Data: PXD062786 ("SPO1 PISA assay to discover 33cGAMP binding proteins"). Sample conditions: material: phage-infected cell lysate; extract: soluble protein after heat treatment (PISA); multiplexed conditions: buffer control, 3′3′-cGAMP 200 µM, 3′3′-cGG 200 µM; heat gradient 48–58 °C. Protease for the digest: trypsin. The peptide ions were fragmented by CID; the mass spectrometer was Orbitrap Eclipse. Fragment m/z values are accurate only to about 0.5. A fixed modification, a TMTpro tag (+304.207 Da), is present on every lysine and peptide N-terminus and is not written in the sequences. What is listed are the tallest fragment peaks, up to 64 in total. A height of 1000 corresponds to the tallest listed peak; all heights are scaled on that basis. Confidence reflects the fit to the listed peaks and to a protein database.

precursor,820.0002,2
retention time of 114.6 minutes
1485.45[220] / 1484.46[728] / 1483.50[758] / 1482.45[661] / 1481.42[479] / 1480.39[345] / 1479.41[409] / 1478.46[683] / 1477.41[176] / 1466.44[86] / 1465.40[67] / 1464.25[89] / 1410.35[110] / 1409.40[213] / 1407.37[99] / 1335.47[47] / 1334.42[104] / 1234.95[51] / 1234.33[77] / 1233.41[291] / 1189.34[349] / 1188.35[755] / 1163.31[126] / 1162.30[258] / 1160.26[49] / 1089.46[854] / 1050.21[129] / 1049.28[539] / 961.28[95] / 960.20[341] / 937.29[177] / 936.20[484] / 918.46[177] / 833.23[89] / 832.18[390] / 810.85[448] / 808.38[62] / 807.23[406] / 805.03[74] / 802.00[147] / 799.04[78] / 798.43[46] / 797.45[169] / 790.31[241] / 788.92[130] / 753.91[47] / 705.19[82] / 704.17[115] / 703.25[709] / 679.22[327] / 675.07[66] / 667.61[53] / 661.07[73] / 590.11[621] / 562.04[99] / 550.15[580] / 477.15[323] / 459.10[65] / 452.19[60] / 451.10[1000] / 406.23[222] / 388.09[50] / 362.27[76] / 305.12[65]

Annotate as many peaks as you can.
451.10 -> y1+; 550.15 -> y2+; 679.22 -> y3+; 807.23 -> y4+; 936.20 -> y5+; 1049.28 -> y6+; 1162.30 -> y7+; 1233.41 -> y8+; 406.23 -> b1+; 477.15 -> b2+; 590.11 -> b3+; 703.25 -> b4+; 832.18 -> b5+; 960.20 -> b6+; 1089.46 -> b7+; 1188.35 -> b8+; 661.07 -> y3-H2O+; 790.31 -> y4-NH3+; 459.10 -> b2-H2O+; 562.04 -> a3+; 675.07 -> a4+; 810.85 -> precursor-H2O++; 452.19 -> y1+ isotope; 704.17 -> b4+ isotope; 808.38 -> y4+ isotope; 833.23 -> b5+ isotope; 937.29 -> y5+ isotope; 961.28 -> b6+ isotope; 1050.21 -> y6+ isotope; 1163.31 -> y7+ isotope; 1189.34 -> b8+ isotope; 1234.33 -> y8+ isotope

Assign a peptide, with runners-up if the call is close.
TALLEQEVK (firm, 99%)

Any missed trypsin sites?
Count: 0.

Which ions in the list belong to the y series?
y1, y2, y3, y4, y5, y6, y7 and y8.